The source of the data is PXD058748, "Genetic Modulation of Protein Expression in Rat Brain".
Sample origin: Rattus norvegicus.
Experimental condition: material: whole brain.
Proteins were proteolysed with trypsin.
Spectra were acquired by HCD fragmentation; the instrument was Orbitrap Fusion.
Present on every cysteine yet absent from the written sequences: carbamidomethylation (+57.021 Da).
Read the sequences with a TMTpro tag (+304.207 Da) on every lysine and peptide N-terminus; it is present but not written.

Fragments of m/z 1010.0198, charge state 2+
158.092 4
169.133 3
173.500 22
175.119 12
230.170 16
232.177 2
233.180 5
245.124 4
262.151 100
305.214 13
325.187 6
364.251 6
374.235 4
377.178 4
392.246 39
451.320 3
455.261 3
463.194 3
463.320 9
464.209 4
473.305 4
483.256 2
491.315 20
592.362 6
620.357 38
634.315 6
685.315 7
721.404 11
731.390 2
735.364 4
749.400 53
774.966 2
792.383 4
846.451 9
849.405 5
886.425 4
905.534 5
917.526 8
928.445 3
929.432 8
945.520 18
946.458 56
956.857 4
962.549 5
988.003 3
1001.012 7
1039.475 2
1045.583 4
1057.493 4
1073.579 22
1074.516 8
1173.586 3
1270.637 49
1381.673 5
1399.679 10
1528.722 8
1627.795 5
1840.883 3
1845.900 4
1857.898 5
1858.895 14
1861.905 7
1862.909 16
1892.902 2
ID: SVEEPVQPGGTGLSDSR
Est. probability: 99%
Mods: only the fixed ones | Chemical formula: C78[13C]7H140N22[15N]2O32 | Explained intensity: 80% | Cleavages seen: 15 of 16 | Protein: Kinesin light chain (Klc2, A0A8I5Y868) | Organism: Rattus norvegicus
Annotated peaks: 175.12 (y1 +R) | 262.15 (y2 +S) | 377.18 (y3 +D) | 464.21 (y4 +S) | 634.32 (y6 +GL) | 735.36 (y7 +T) | 792.38 (y8 +G) | 849.41 (y9 +G) | 946.46 (y10 +P) | 1074.52 (y11 +Q) | 1173.59 (y12 +V) | 1270.64 (y13 +P) | 1399.68 (y14 +E) | 1528.72 (y15 +E) | 1627.80 (y16 +V) | 392.25 (b1 +S) | 491.32 (b2 +V) | 620.36 (b3 +E) | 749.40 (b4 +E) | 846.45 (b5 +P) | 945.52 (b6 +V) | 1073.58 (b7 +Q) | 158.09 (y1-NH3) | 245.12 (y2-NH3) | 928.45 (y10-H2O) | 929.43 (y10-NH3) | 1057.49 (y11-NH3) | 1381.67 (y14-H2O) | 473.31 (b2-H2O) | 731.39 (b4-H2O) | 364.25 (a1) | 463.32 (a2) | 592.36 (a3) | 721.40 (a4) | 917.53 (a6) | 1045.58 (a7) | 1001.01 (prec-H2O^2) | 325.19 (internal PVQ) | 483.26 (internal PGGTGL) | 305.21 (cleaved tag)